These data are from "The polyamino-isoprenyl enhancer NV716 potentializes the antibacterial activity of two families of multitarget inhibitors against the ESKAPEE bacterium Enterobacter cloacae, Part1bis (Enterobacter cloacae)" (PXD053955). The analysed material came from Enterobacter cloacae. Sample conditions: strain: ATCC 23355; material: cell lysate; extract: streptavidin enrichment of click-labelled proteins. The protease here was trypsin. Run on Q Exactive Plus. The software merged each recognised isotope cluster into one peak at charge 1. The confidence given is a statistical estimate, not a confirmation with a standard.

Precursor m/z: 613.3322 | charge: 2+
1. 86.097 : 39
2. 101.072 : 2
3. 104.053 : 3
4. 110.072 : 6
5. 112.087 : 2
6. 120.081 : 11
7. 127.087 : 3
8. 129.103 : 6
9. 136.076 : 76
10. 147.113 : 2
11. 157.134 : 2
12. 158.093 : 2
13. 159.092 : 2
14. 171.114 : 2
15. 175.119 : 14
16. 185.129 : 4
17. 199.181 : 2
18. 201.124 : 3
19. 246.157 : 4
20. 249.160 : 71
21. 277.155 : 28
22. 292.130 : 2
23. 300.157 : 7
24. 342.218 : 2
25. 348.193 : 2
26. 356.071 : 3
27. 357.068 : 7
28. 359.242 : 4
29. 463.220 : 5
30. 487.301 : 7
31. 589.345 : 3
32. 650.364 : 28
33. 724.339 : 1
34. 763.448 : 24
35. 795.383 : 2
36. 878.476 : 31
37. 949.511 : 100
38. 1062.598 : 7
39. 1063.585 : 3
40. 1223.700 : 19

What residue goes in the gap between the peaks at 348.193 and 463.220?
Gap 115.027: aspartate (D), residue mass 115.027.

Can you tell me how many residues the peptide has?
10 residues long.

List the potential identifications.
YLADIYQLAR
Confidence in the match: very high

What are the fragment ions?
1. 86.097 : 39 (Imm-L/I)
2. 101.072 : 2 (Imm-Q)
3. 104.053 : 3 (?)
4. 110.072 : 6 (?)
5. 112.087 : 2 (Imm-R-NH3)
6. 120.081 : 11 (?)
7. 127.087 : 3 (?)
8. 129.103 : 6 (?)
9. 136.076 : 76 (Imm-Y)
10. 147.113 : 2 (?)
11. 157.134 : 2 (internal-LA-CO)
12. 158.093 : 2 (y1-NH3)
13. 159.092 : 2 (?)
14. 171.114 : 2 (?)
15. 175.119 : 14 (y1)
16. 185.129 : 4 (internal-LA)
17. 199.181 : 2 (?)
18. 201.124 : 3 (?)
19. 246.157 : 4 (y2)
20. 249.160 : 71 (a2)
21. 277.155 : 28 (b2)
22. 292.130 : 2 (internal-YQ)
23. 300.157 : 7 (internal-LAD)
24. 342.218 : 2 (y3-NH3)
25. 348.193 : 2 (b3)
26. 356.071 : 3 (?)
27. 357.068 : 7 (?)
28. 359.242 : 4 (y3)
29. 463.220 : 5 (b4)
30. 487.301 : 7 (y4)
31. 589.345 : 3 (?)
32. 650.364 : 28 (y5)
33. 724.339 : 1 (?)
34. 763.448 : 24 (y6)
35. 795.383 : 2 (?)
36. 878.476 : 31 (y7)
37. 949.511 : 100 (y8)
38. 1062.598 : 7 (y9)
39. 1063.585 : 3 (?)
40. 1223.700 : 19 (?)

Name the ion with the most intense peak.
The peak at m/z 949.511 is y8: the last 8 residues (ADIYQLAR), charge 1+.